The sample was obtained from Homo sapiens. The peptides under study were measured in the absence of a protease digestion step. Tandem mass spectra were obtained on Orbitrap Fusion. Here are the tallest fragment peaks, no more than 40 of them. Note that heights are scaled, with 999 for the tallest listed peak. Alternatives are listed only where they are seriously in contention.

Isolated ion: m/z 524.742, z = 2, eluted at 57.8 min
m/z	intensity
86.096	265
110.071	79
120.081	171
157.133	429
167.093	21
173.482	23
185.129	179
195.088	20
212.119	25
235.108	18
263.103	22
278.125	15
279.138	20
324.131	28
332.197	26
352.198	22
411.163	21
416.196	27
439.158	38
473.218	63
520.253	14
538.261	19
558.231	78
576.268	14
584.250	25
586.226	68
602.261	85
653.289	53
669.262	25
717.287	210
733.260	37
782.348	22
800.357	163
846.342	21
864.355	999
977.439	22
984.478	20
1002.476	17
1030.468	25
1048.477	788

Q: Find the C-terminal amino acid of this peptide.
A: Leucine or isoleucine, i.e. L/I.

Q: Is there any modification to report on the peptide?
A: Yes, the peptide bears oxidation on M8.

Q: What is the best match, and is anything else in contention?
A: AIFDEGHM(ox)L
Assignment confidence: very strong

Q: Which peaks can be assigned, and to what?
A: y2 = 279.138 | y3 = 416.196 | y4 = 473.218 | y5 = 602.261 | y6 = 717.287 | y7 = 864.355 | y8 = 977.439 | b2 = 185.129 | b3 = 332.197 | b5 = 576.268 | y3-64 = 352.198 | y5-64 = 538.261 | y5-18 = 584.250 | y6-64 = 653.289 | y7-64 = 800.357 | y7-18 = 846.342 | a2 = 157.133 | prec = 1048.477 | GH-28 internal = 167.093 | GH internal = 195.088 | FD-28 internal = 235.108 | FD internal = 263.103 | EGH internal = 324.131 | DEGH internal = 439.158 | Imm-L/I = 86.096 | Imm-H = 110.071 | Imm-F = 120.081

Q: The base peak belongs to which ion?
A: Ion y7 is the peak at m/z 864.355: the last 7 residues (FDEGHML), charge 1+.

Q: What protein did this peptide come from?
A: SWI/SNF-related matrix-associated actin-dependent regulator of chromatin subfamily A containing DEAD/H box 1 (SMARCAD1, Q9H4L7), residues 625 to 633.